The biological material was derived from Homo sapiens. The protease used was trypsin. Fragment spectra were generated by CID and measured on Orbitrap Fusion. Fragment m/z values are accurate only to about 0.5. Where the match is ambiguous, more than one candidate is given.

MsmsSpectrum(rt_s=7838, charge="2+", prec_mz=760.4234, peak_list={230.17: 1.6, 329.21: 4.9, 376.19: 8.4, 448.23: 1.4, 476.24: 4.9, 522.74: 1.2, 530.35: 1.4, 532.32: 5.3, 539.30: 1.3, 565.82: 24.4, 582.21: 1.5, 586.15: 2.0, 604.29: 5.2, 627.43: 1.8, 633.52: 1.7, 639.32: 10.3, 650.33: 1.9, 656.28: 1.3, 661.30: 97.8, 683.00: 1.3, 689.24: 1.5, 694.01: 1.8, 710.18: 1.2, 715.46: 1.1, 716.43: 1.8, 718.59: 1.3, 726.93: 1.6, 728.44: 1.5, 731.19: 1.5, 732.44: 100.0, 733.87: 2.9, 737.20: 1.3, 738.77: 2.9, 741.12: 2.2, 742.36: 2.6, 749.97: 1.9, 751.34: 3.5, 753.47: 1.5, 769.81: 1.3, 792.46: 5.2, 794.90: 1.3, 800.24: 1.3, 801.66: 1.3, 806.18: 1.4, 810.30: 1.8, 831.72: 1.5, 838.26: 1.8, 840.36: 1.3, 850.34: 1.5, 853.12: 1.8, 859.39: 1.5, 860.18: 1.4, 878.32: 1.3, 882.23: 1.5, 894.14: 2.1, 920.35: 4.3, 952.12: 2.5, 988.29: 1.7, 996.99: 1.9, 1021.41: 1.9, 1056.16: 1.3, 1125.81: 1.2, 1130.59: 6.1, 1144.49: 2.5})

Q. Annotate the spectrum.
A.
376.19 → y1 +K[+229.1629]
532.32 → y3 +GV
661.30 → y4 +E
792.46 → y5 +M
920.35 → y6 +Q
1130.59 → y8 +PI
565.82 → y8++
639.32 → y9++ +F
1144.49 → b10
751.34 → parent-H2O++

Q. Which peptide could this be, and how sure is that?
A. ELFPIQMEGVK[+229.1629] (confident, 99%)

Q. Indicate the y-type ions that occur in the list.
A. y1, y3, y4, y5, y6, y8 and y9.

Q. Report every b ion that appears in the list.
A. b10.